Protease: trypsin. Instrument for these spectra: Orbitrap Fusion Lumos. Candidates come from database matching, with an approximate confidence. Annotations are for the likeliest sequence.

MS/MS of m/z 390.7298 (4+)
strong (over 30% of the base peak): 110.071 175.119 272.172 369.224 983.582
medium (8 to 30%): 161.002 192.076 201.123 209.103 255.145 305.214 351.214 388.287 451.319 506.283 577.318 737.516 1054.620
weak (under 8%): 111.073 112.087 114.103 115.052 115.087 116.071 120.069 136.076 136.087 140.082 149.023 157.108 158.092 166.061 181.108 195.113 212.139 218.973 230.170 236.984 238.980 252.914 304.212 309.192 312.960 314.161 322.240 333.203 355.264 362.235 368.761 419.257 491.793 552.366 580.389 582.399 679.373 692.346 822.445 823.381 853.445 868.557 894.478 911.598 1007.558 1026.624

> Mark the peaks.
- y1 +R, 175.12
- y2 +P, 272.17
- y3 +P, 369.22
- y4 +H, 506.28
- y5 +A, 577.32
- y6 +D, 692.35
- y7 +M, 823.38
- b1 +(tmtpro)-K(tmtpro), 737.52
- b2 +M, 868.56
- b3 +D, 983.58
- b4 +A, 1054.62
- y1-H2O, 157.11
- y1-NH3, 158.09
- y2-NH3, 255.15
- y3-H2O, 351.21
- a4, 1026.62
- int(AH-CO), 181.11
- int(PP), 195.11
- int(AH), 209.10
- immonium H, 110.07
- immonium R-NH3, 112.09
- whole tag, 305.21
- immonium H 13C, 111.07

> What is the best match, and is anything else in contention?
- (tmtpro)-K(tmtpro)MDAHPPR (99%)

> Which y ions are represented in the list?
y1, y2, y3, y4, y5, y6 and y7.

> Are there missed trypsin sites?
1 (after K1).